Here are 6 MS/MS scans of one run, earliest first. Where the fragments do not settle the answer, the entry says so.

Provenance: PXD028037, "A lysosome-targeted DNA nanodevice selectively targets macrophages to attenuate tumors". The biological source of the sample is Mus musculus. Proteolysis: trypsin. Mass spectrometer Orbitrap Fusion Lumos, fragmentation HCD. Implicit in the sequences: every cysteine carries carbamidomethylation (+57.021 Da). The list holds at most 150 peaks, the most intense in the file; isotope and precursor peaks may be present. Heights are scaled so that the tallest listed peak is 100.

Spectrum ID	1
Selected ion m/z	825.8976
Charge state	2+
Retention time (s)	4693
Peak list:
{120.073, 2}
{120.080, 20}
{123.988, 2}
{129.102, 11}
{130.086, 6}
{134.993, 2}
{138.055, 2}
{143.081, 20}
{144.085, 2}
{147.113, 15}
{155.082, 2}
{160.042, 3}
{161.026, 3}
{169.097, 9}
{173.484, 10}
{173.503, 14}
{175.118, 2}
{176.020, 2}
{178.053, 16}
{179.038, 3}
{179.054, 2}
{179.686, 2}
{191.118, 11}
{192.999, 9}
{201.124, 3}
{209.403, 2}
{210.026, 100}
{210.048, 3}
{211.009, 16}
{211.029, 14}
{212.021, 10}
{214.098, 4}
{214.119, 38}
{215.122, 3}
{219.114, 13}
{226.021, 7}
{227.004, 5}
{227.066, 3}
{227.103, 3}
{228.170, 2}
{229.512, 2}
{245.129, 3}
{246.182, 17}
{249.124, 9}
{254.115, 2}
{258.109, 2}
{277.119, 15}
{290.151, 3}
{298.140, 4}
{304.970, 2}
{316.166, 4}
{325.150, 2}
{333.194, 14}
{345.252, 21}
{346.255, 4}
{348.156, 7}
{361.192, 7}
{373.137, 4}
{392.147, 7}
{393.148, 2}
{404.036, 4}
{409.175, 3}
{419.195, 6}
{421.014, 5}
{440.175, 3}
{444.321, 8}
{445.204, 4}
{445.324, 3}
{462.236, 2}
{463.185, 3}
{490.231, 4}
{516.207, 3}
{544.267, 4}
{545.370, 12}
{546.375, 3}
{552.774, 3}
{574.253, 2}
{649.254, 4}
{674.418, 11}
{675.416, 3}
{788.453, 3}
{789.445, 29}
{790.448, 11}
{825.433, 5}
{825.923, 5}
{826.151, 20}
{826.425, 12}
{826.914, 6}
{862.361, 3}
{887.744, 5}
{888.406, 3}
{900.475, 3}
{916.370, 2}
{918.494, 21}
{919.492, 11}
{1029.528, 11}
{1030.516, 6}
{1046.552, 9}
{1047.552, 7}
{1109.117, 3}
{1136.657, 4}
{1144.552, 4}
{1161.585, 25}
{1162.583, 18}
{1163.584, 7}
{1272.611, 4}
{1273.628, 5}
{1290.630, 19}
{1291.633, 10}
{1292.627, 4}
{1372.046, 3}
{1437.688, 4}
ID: AAAFEDQEN(deam)ETVVVK (prob. 99%)
Formula: C71H111N17O28
Precursor mass error: +1.3 ppm
Bonds covered: 13 of 14
Neutral mass: 1649.781 Da
Labelled peaks: immonium F 120.080; y1-H2O 129.102; y1-NH3 130.086; b2 143.081; b2 isotope 144.085; y1 147.113; internal-AF-CO 191.118; internal-TV 201.124; b3 214.119; b3 isotope 215.122; internal-AF 219.114; y2 246.182; internal-FE-CO 249.124; internal-QE 258.109; internal-FE 277.119; internal-AAF 290.151; a4 333.194; y3 345.252; y3 isotope 346.255; internal-AFE 348.156; b4 361.192; internal-EDQ 373.137; internal-FED 392.147; internal-FED isotope 393.148; internal-AAFE 419.195; y4 444.321; y4 isotope 445.324; a5 462.236; internal-AFED 463.185; b5 490.231; y5 545.370; y5 isotope 546.375; y6 674.418; y6 isotope 675.416; y7 789.445; y7 isotope 790.448; b8 862.361; y8-H2O 900.475; y8 918.494; y8 isotope 919.492; y9-NH3 1029.528; y9 1046.552; y9 isotope 1047.552; y10-NH3 1144.552; y10 1161.585; y10 isotope 1162.583; y10 2nd isotope 1163.584; y11-H2O 1272.611; y11 1290.630; y11 isotope 1291.633; y11 2nd isotope 1292.627; y12 1437.688

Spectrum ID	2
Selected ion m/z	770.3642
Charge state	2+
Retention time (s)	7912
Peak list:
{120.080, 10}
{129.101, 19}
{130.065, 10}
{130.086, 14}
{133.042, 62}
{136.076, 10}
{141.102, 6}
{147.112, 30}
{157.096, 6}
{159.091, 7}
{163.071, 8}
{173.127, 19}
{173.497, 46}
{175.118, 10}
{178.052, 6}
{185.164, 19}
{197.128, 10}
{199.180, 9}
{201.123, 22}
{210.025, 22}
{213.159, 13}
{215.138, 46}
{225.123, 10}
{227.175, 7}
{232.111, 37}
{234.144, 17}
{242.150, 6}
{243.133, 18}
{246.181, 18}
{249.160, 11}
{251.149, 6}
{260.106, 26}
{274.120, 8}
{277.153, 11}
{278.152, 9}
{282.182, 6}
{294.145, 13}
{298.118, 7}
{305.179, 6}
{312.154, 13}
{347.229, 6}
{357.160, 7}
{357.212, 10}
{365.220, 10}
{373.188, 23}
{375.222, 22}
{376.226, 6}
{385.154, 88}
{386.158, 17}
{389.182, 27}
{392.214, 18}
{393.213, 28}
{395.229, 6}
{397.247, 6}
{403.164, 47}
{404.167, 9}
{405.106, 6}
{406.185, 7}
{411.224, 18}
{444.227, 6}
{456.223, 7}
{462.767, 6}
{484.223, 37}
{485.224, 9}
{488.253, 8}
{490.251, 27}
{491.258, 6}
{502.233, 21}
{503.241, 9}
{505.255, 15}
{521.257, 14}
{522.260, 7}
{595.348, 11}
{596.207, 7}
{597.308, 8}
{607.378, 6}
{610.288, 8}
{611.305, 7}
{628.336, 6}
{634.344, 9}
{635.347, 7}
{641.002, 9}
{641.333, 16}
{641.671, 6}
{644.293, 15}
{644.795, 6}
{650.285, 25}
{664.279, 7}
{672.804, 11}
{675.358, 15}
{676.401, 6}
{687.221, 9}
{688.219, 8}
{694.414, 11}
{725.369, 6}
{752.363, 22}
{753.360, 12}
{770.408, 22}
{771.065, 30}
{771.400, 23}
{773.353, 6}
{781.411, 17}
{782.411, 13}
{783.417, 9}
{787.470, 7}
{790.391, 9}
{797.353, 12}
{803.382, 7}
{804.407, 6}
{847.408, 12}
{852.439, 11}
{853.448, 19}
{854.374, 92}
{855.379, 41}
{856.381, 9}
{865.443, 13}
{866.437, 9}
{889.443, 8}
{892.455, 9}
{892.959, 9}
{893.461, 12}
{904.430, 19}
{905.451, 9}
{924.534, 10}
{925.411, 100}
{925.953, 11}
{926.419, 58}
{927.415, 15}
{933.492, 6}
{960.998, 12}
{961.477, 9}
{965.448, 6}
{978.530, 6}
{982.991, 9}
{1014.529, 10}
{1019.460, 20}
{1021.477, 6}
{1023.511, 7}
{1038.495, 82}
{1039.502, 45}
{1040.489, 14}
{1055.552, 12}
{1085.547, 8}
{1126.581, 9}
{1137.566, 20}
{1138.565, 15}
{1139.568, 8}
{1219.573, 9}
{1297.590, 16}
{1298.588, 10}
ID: EICVLAGFCN(deam)EVK (prob. 99%)
Formula: C66H106N16O22S2
Precursor mass error: +1.9 ppm
Bonds covered: 11 of 12
Neutral mass: 1538.714 Da
Labelled peaks: immonium F 120.080; y1-H2O 129.101; y1-NH3 130.086; immonium C(cam) 133.042; y1 147.112; internal-VL-CO 185.164; internal-VL 213.159; a2 215.138; b2-H2O 225.123; internal-CV-CO 232.111; internal-LAG 242.150; b2 243.133; y2 246.181; internal-CV 260.106; internal-IC 274.120; y3-H2O 357.212; internal-ICV 373.188; y3 375.222; y3 isotope 376.226; b3-H2O 385.154; b3-H2O isotope 386.158; b3 403.164; b3 isotope 404.167; internal-CN(deam)E 405.106; internal-CVLA 444.227; b4-H2O 484.223; b4-H2O isotope 485.224; y4 490.251; y4 isotope 491.258; b4 502.233; b4 isotope 503.241; b5-H2O 597.308; y5 650.285; b7-H2O 725.369; y6 797.353; y7 854.374; y7 isotope 855.379; y7 2nd isotope 856.381; y8 925.411; y8 isotope 926.419; y8 2nd isotope 927.415; y9-NH3 1021.477; y9 1038.495; y9 isotope 1039.502; y10 1137.566; y10 isotope 1138.565; y10 2nd isotope 1139.568; y11 1297.590; y11 isotope 1298.588

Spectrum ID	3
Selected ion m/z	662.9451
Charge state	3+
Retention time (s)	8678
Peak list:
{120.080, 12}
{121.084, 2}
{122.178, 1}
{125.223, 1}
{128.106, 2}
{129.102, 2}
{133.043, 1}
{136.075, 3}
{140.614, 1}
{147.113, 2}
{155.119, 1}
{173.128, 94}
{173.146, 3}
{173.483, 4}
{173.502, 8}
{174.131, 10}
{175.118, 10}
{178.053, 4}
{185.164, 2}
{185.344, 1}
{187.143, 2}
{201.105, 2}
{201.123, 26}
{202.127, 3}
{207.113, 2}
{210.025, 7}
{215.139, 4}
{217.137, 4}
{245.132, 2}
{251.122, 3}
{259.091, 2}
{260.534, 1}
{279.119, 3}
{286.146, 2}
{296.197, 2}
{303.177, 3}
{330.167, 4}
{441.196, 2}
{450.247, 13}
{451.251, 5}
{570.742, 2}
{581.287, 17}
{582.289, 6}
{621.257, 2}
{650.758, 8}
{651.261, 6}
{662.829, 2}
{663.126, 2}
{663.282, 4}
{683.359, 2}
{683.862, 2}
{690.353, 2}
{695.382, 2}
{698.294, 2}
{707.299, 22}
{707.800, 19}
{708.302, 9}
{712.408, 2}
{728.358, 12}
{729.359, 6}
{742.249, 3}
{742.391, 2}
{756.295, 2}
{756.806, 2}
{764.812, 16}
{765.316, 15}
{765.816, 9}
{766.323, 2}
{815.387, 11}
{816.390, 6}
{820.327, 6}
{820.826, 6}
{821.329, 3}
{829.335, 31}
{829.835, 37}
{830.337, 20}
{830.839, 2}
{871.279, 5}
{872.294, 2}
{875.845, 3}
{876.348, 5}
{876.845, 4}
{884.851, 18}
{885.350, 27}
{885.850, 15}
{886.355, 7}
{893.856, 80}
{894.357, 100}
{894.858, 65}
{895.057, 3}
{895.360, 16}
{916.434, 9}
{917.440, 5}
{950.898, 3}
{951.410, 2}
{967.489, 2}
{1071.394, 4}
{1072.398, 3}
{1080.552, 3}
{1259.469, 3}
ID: SLEEDICSDTSFMFQR with a sodium ion in place of a proton (+21.982 Da) (unlocalised) (prob. 90%)
Neutral mass: 1985.813 Da
Labelled peaks: immonium F 120.080; immonium F isotope 121.084; immonium C(cam) 133.043; a2 173.128; y1 175.118; b2 201.123; b2 isotope 202.127; internal-FM-CO 251.122; internal-EE 259.091; internal-FM 279.119; y2 303.177; b3 330.167; b4-H2O 441.196; y3 450.247; y3 isotope 451.251; y9++ 570.742; y4 581.287; y4 isotope 582.289; y10++ 650.758; y10++ isotope 651.261; y11-H2O++ 698.294; y11++ 707.299; y11++ isotope 707.800; y11++ 2nd isotope 708.302; y5 728.358; y5 isotope 729.359; y12-NH3++ 756.295; y12++ 764.812; y12++ isotope 765.316; y12++ 2nd isotope 765.816; y12++ 3rd isotope 766.323; y6 815.387; y6 isotope 816.390; y13-H2O++ 820.327; y13-H2O++ isotope 820.826; y13-H2O++ 2nd isotope 821.329; y13++ 829.335; y13++ isotope 829.835; y13++ 2nd isotope 830.337; y13++ 3rd isotope 830.839; y14-H2O++ 884.851; y14-NH3++ 885.350; y14-NH3++ isotope 885.850; y14-NH3++ 2nd isotope 886.355; y14++ 893.856; y14++ isotope 894.357; y14++ 2nd isotope 894.858; y14++ 3rd isotope 895.360; y7 916.434; y7 isotope 917.440; b9 1071.394; b9 isotope 1072.398; b11 1259.469

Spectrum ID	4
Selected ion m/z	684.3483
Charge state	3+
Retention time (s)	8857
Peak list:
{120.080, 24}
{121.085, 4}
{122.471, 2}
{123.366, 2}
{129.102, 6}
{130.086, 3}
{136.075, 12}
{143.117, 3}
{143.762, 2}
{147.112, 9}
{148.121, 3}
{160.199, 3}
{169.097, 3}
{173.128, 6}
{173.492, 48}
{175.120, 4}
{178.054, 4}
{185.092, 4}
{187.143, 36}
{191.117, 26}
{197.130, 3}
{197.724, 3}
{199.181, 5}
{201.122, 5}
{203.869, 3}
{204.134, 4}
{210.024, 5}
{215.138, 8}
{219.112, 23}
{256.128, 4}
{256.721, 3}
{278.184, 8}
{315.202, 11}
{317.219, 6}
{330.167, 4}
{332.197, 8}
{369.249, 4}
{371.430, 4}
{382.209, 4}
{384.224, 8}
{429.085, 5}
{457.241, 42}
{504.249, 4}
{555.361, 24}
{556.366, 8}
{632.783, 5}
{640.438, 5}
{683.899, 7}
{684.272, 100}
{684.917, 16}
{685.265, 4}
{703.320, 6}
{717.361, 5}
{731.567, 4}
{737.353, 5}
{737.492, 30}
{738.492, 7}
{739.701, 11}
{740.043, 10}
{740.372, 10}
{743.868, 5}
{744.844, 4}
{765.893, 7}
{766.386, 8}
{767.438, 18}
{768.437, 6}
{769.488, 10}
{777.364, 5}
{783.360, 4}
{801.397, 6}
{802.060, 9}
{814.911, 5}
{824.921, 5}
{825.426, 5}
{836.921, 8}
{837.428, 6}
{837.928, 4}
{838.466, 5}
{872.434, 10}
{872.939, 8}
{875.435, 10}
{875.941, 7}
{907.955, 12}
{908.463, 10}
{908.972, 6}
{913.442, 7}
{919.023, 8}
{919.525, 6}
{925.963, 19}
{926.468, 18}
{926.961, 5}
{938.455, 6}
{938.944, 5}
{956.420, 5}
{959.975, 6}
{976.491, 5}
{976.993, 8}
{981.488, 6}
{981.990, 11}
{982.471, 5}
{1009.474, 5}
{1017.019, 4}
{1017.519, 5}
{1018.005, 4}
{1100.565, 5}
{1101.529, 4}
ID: VTTTESVTDYYTLPIGIR plus a sodium ion in place of a proton (+21.982 Da), site not determined (prob. 40%)
Neutral mass: 2050.023 Da
Labelled peaks: immonium Y 136.075; a2 173.128; y1 175.120; b2 201.122; y5++ 278.184; y5 555.361; y5 isotope 556.366; y7 769.488; y14++ 824.921; y14++ isotope 825.426; y15++ 875.435; y15++ isotope 875.941; y16++ 925.963; y16++ isotope 926.468; y16++ 2nd isotope 926.961; b9 956.420; y17++ 976.491; y17++ isotope 976.993

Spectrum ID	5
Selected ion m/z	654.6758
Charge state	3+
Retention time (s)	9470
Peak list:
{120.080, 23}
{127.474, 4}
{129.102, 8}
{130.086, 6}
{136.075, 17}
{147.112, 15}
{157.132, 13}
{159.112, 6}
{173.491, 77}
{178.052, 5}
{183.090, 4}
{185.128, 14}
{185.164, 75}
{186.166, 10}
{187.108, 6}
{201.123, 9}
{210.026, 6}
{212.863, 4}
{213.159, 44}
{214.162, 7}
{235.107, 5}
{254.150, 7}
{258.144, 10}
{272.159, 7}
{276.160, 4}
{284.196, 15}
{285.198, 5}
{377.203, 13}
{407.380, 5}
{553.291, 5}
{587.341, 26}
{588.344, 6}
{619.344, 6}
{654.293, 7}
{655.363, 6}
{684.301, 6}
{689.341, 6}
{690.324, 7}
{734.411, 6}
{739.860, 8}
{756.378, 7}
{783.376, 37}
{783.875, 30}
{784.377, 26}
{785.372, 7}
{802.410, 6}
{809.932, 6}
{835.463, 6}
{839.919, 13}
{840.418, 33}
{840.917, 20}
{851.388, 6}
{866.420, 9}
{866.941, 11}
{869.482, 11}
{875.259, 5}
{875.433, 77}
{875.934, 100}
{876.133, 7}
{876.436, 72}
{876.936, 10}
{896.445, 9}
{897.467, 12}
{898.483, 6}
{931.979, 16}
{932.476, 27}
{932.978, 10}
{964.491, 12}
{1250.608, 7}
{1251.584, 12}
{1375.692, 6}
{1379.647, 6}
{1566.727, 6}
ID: VLALSVETEYTFPLTEK with a sodium ion in place of a proton (+21.982 Da) (unlocalised) (prob. 90%)
Neutral mass: 1961.006 Da
Labelled peaks: immonium F 120.080; y1-H2O 129.102; y1-NH3 130.086; immonium Y 136.075; y1 147.112; internal-SV-CO 159.112; internal-LA 185.128; a2 185.164; a2 isotope 186.166; internal-SV 187.108; internal-LS 201.123; b2 213.159; b2 isotope 214.162; y2-H2O 258.144; y2 276.160; b3 284.196; b3 isotope 285.198; y3 377.203; y5 587.341; y5 isotope 588.344; y11++ 690.324; b7 734.411; y12++ 739.860; y13++ 783.376; y13++ isotope 783.875; y13++ 2nd isotope 784.377; b8 835.463; y14++ 839.919; y15-H2O++ 866.420; y15++ 875.433; y15++ isotope 875.934; y15++ 2nd isotope 876.436; y15++ 3rd isotope 876.936; y16++ 931.979; y16++ isotope 932.476; y16++ 2nd isotope 932.978; b9 964.491; b12 1375.692; y11 1379.647

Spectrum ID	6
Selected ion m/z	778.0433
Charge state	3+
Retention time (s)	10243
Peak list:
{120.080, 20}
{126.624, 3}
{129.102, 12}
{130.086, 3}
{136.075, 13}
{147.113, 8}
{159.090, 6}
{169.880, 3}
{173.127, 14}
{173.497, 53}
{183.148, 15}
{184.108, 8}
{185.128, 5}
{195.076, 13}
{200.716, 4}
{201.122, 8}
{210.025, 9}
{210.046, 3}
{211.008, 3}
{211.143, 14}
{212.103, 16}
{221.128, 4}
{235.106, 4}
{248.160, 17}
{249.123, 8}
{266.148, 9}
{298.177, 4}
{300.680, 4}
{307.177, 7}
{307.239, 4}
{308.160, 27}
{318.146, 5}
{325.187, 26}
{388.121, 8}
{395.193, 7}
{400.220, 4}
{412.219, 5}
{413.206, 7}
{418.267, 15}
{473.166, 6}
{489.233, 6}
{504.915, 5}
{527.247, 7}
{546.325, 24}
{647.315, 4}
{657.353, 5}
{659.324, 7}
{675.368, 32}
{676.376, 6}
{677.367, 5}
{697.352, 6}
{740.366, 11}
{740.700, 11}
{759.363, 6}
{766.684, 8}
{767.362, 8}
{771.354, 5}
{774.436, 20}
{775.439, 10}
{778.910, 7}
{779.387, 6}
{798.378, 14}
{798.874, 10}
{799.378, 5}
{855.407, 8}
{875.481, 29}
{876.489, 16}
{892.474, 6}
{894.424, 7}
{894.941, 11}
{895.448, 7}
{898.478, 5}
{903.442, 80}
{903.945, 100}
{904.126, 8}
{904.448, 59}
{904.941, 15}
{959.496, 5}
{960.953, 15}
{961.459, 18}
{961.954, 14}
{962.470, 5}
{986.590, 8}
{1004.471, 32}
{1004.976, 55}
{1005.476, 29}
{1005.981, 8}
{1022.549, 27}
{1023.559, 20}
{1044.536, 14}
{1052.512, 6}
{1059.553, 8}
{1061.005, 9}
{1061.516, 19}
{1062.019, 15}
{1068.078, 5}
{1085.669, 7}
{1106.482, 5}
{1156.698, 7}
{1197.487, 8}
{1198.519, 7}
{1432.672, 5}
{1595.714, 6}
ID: NPLSDPLYDCIFTVEGAGLTK and a sodium ion in place of a proton (+21.982 Da), position not fixed by the fragments (prob. 90%)
Neutral mass: 2331.108 Da
Labelled peaks: immonium F 120.080; y1-H2O 129.102; y1-NH3 130.086; immonium Y 136.075; y1 147.113; internal-PL-CO 183.148; a2 184.108; b2-NH3 195.076; y4-NH3++ 201.122; internal-PL 211.143; b2 212.103; internal-FT-CO 221.128; y2 248.160; internal-FT 249.123; internal-PLS 298.177; b3-H2O 307.177; b3-NH3 308.160; b3 325.187; b4-NH3 395.193; b4 412.219; internal-PLSD 413.206; y4 418.267; internal-DPLY 489.233; b5 527.247; y6 546.325; y7-H2O 657.353; y7 675.368; y7 isotope 676.376; y8 774.436; y8 isotope 775.439; y14++ 798.378; y14++ isotope 798.874; y14++ 2nd isotope 799.378; y9 875.481; y9 isotope 876.489; y16++ 903.442; y16++ isotope 903.945; y16++ 2nd isotope 904.448; y17++ 960.953; y17++ isotope 961.459; y17++ 2nd isotope 961.954; y18++ 1004.471; y18++ isotope 1004.976; y18++ 2nd isotope 1005.476; y18++ 3rd isotope 1005.981; y10 1022.549; y10 isotope 1023.559; y19++ 1061.005; b10 1197.487; y13 1432.672